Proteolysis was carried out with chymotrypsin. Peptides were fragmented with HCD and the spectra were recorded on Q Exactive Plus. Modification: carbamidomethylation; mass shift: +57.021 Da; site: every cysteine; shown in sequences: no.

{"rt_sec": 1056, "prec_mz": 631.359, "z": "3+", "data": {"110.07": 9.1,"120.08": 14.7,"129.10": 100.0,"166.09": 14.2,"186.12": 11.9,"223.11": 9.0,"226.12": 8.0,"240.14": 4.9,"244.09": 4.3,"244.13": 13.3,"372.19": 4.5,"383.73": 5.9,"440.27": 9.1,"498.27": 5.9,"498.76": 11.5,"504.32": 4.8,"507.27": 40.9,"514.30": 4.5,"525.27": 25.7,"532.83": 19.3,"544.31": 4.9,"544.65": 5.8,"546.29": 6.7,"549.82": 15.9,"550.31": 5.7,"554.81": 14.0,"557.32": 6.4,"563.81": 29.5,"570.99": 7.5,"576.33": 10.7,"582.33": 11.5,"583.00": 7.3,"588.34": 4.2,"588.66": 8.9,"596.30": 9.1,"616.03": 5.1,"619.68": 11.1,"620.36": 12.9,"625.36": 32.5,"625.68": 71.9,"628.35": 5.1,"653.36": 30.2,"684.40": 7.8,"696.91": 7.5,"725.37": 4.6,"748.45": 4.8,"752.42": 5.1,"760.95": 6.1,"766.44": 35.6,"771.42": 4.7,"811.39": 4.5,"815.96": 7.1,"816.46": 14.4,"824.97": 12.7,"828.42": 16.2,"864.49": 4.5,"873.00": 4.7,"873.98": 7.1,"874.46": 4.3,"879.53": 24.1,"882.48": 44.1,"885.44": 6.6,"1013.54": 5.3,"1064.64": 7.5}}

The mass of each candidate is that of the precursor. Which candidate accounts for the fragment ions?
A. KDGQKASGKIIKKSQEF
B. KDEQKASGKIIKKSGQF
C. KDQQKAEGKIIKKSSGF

C
Matches among the b and y ions: 5 for A, 4 for B and 26 for C.

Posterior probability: 99%
Interpreted peaks:
166.09 → y1
223.11 → y2
525.27 → y5
653.36 → y6
766.44 → y7
383.73 → y7++
879.53 → y8
440.27 → y8++
504.32 → y9++
1064.64 → y10
532.83 → y10++
696.91 → y13++
760.95 → y14++
824.97 → y15++
550.31 → y15+++
882.48 → y16++
588.66 → y16+++
244.13 → b2
372.19 → b3
628.35 → b5
828.42 → b7
885.44 → b8
1013.54 → b9
507.27 → b9++
563.81 → b10++
620.36 → b11++
684.40 → b12++
748.45 → b13++
588.34 → y11-H2O++
752.42 → y14-NH3++
815.96 → y15-H2O++
816.46 → y15-NH3++
873.98 → y16-NH3++
226.12 → b2-H2O
811.39 → b7-NH3
498.27 → b9-H2O++
498.76 → b9-NH3++
554.81 → b10-H2O++
625.36 → precursor-H2O+++
625.68 → precursor-NH3+++
186.12 → internal GK
244.09 → internal DQ
120.08 → imm F